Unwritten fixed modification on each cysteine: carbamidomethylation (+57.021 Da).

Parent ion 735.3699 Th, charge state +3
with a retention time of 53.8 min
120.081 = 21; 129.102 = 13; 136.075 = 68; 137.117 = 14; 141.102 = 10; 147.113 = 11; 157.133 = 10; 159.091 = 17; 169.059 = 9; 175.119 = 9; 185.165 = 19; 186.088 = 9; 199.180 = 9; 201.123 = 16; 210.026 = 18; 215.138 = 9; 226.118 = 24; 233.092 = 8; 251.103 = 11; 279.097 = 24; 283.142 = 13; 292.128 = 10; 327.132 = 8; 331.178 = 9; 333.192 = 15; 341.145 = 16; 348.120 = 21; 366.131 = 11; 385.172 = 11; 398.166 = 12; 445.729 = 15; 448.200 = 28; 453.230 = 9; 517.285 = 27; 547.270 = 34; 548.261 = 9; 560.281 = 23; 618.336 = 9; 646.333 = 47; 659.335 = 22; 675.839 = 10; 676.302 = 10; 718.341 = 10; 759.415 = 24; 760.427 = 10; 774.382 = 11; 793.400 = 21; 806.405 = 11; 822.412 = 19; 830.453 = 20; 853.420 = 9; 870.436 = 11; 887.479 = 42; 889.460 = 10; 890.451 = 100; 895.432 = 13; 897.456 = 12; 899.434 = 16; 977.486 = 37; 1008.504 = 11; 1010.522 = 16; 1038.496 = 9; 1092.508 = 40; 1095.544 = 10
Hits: {"YFHVVIAGPQDSPFEGGTFK(+8.01)": 0.99}
Elemental formula: C98[13C]6H146N22[15N]2O29
Monoisotopic mass: 2203.0830 Da
Precursor mass error: +2.2 ppm
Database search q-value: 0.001
Source protein: Ubiquitin-conjugating enzyme E2 N (UBE2N, P61088)
Protein's organism: Homo sapiens
Neutral mass: 2203.088 Da
Assigned peaks:
120.081 → immonium F
136.075 → immonium Y
137.117 → y(1)-H2O
226.118 → internal-PQ
283.142 → a(2)
341.145 → internal-PQD
398.166 → internal-GPQD
445.729 → y(8)++
448.200 → b(3)
517.285 → y(5)
547.270 → b(4)
618.336 → a(5)
646.333 → b(5)
759.415 → b(6)
793.400 → y(7)
830.453 → b(7)
870.436 → y(17)-NH3++
887.479 → b(8)
890.451 → y(8)
977.486 → y(9)
1092.508 → y(10)

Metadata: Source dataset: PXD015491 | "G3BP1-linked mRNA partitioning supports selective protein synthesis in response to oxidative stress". Organism: Homo sapiens. The study asks how the stress granule nucleator G3BP1 partitions mRNAs and proteins under arsenite-induced oxidative stress in prostate cancer PC-3 cells. For proteomics, APEX proximity labelling compared heavy SILAC cells expressing APEX-G3BP1 with light SILAC cells expressing empty APEX vector, with or without arsenite. Biotinylated proteins were pulled down with streptavidin and the light and heavy samples were mixed per run. Recorded for this sample: strain: PC-3; material: cells; extract: streptavidin pull-down of APEX-biotinylated proteins; silac mix: light empty-vector APEX control and heavy APEX-G3BP1. Peptides were generated by digestion with trypsin. The measurements used Orbitrap Fusion Lumos as the mass spectrometer and HCD for fragmentation.